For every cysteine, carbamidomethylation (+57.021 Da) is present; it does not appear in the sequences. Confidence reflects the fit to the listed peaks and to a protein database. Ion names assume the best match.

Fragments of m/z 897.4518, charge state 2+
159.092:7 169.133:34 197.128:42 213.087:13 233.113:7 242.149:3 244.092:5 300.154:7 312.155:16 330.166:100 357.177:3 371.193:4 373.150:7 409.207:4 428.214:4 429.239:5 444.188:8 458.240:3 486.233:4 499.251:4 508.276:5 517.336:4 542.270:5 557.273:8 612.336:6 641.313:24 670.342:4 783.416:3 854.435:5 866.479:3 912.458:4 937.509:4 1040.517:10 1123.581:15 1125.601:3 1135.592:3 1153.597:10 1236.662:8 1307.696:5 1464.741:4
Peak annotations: 233.11 is y2 +VD, 330.17 is y3 +P, 429.24 is y4 +V, 641.31 is y6 +PD, 242.15 is b3 +GAL, 371.19 is b4 +E, 428.21 is b5 +G, 499.25 is b6 +A, 612.34 is b7 +L, 854.44 is b10 +GGQ, 1040.52 is b11 +W, 1153.60 is b12 +I, 1464.74 is b15 +PDV, 312.16 is y3-H2O, 1135.59 is b12-H2O, 1125.60 is a12, 169.13 is internal VP-CO, 197.13 is internal VP, 213.09 is internal PD, 300.15 is internal LEG, 409.21 is internal PDVP, 508.28 is internal PDVPV, 159.09 is immonium W
Suggested sequence: GALEGALGGQWIPDVPVD (confidence 90%)
Theoretical neutral mass: 1792.8996 Da | Precursor mass error: -5.9 ppm | Explained intensity: 78% | Cleavages seen: 11 of 17 | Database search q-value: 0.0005 | Precursor neutral mass: 1792.889 Da

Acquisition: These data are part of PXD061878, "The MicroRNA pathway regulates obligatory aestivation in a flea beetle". Biological source: Psylliodes chrysocephalus. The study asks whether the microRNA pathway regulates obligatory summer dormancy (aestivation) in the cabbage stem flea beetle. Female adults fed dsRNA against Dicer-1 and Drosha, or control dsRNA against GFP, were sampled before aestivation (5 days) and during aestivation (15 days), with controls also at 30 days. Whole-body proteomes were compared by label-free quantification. Conditions of this sample: material: whole body, adult females (pool of 4). Proteins were digested with trypsin. The spectra come from Q Exactive, and fragmentation was by HCD.